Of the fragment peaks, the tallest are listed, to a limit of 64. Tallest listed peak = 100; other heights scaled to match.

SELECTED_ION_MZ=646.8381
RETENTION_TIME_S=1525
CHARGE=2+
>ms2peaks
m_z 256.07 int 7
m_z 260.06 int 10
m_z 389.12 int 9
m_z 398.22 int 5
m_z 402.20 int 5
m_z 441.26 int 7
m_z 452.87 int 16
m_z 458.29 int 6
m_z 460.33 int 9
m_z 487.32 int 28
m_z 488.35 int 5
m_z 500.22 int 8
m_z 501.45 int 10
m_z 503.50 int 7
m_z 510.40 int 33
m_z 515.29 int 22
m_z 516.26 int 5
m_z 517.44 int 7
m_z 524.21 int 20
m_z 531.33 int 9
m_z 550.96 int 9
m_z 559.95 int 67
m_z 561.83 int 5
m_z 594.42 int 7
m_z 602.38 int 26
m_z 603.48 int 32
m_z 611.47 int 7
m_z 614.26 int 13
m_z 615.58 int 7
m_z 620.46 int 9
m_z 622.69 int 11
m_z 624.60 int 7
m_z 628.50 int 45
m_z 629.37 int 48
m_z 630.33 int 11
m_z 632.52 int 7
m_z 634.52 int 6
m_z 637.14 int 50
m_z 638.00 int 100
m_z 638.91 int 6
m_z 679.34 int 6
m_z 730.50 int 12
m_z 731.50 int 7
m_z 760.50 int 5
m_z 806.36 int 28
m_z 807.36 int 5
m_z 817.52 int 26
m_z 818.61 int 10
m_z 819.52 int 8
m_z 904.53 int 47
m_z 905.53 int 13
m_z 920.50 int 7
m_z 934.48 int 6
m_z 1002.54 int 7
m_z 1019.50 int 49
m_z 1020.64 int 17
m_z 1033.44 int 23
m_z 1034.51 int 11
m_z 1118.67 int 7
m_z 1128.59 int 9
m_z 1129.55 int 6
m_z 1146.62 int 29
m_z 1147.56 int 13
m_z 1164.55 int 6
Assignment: SSVDSSKDNLLK
Probability correct: 0.99
Mods: none
Monoisotopic mass: 1291.6620 Da
From protein: Cytosol non-specific dipeptidase (SAMN02745229_01501, A0A1M5YJ88)
Species: Butyrivibrio fibrisolvens
Precursor neutral mass: 1291.662 Da
Residues whose order the peaks leave open: none
Labelled peaks:
- 256.07: b(3)-H2O
- 389.12: b(4)
- 452.87: y(8)^2
- 458.29: b(5)-H2O
- 487.32: y(4)
- 488.35: y(4) isotope
- 501.45: y(9)-H2O^2
- 510.40: y(9)^2
- 550.96: y(10)-H2O^2
- 559.95: y(10)^2
- 602.38: y(5)
- 603.48: y(11)^2
- 638.00: precursor-H2O^2
- 730.50: y(6)
- 731.50: y(6) isotope
- 806.36: b(8)
- 807.36: b(8) isotope
- 817.52: y(7)
- 818.61: y(7) isotope
- 904.53: y(8)
- 905.53: y(8) isotope
- 920.50: b(9)
- 1002.54: y(9)-NH3
- 1019.50: y(9)
- 1020.64: y(9) isotope
- 1033.44: b(10)
- 1034.51: b(10) isotope
- 1128.59: b(11)-H2O
- 1146.62: b(11)
- 1147.56: b(11) isotope

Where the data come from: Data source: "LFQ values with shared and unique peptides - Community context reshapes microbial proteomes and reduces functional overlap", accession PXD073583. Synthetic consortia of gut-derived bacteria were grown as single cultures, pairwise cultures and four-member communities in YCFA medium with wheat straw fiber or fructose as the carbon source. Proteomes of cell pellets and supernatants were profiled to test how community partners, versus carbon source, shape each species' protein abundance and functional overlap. The sample: medium: YCFA medium. Digest: trypsin. Fragmented using CID. Fragments were measured at unit resolution, so match them within 0.5 m/z.